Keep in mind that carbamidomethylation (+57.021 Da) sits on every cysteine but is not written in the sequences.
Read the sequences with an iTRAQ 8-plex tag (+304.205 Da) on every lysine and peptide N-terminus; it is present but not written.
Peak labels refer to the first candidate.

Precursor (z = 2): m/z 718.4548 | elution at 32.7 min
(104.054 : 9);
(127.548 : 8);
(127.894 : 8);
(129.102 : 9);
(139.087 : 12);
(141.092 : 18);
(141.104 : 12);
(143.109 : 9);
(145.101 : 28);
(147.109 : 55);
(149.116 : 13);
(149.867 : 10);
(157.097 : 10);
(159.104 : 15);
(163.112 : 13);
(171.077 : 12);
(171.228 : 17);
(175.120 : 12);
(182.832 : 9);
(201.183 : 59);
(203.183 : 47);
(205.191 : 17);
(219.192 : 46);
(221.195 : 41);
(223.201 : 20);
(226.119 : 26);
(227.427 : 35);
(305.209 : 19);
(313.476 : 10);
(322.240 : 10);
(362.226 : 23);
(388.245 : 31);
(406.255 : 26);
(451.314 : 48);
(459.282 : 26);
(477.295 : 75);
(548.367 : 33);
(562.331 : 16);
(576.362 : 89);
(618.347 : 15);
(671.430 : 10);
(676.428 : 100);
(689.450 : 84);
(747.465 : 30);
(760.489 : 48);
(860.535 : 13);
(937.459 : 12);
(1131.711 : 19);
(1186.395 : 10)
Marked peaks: 451.314 [y1+]; 676.428 [y3+]; 747.465 [y4+]; 860.535 [y5+]; 406.255 [b1+]; 477.295 [b2+]; 576.362 [b3+]; 689.450 [b4+]; 760.489 [b5+]; 459.282 [b2-H2O+]; 671.430 [b4-H2O+]; 548.367 [a3+]; 226.119 [PQ internal]; 305.209 [tag ion]
ID: TAVLAPQK
Reliability: very high
Mods: only the fixed ones
Chemical formula: C51[13C]14H114N16[15N]2O17
Bond coverage: 6 of 7
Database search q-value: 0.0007
Stretches of unproven order: P6-Q7

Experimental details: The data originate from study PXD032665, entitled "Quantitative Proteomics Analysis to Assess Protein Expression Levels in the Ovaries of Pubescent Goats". In terms of species, the sample is from Capra hircus. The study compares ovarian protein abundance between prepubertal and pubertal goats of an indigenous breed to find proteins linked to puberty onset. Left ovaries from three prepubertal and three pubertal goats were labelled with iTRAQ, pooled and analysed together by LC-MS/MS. The sample: strain: Anhui white goat; material: ovary; itraq mix: prepubertal and pubertal ovaries. Cleaved with trypsin. Instrument: Q Exactive HF.